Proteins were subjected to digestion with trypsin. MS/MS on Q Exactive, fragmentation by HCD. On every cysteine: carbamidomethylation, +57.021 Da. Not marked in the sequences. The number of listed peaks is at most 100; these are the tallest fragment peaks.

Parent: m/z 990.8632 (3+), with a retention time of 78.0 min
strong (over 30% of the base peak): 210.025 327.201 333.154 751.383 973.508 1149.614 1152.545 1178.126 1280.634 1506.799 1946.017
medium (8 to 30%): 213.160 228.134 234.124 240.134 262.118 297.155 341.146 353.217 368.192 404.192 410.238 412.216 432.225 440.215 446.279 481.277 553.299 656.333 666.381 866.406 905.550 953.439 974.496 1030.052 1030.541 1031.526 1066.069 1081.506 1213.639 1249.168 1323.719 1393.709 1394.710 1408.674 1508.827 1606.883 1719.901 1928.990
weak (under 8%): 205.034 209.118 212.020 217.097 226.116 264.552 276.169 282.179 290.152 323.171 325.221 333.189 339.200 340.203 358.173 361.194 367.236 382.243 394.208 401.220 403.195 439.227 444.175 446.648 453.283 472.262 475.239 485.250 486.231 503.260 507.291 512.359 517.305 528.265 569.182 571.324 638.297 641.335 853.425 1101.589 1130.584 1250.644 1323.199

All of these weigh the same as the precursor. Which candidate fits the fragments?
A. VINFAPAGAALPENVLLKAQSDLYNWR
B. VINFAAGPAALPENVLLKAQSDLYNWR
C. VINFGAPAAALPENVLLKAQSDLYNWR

Best fit: B
A count of matched b and y ions gives 19 for A, 21 for B and 18 for C.

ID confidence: 99%
Assignments:
mz,ion
213.16,b2
226.12,int AGP
228.13,int IN
234.12,int NF-28
240.13,int PAA
262.12,int NF
282.18,int ALP
297.16,int AAGP
327.20,b3
333.15,int NFA
341.15,int PEN
353.22,int PAAL
361.19,y2
404.19,int NFAA
440.22,int PENV
475.24,y3
553.30,int PENVL
638.30,y4
656.33,b7-17
666.38,int PENVLL
751.38,y5
866.41,y6
953.44,y7
973.51,y16(2+)
1030.05,y17(2+)
1081.51,y8
1101.59,b22-18(2+)
1149.61,y20(2+)
1152.55,y9
1178.13,y21(2+)
1213.64,y22(2+)
1249.17,y23(2+)
1280.63,y10
1393.71,y11
1394.71,y11 13C
1506.80,y12
1719.90,y14
1928.99,y16-17
1946.02,y16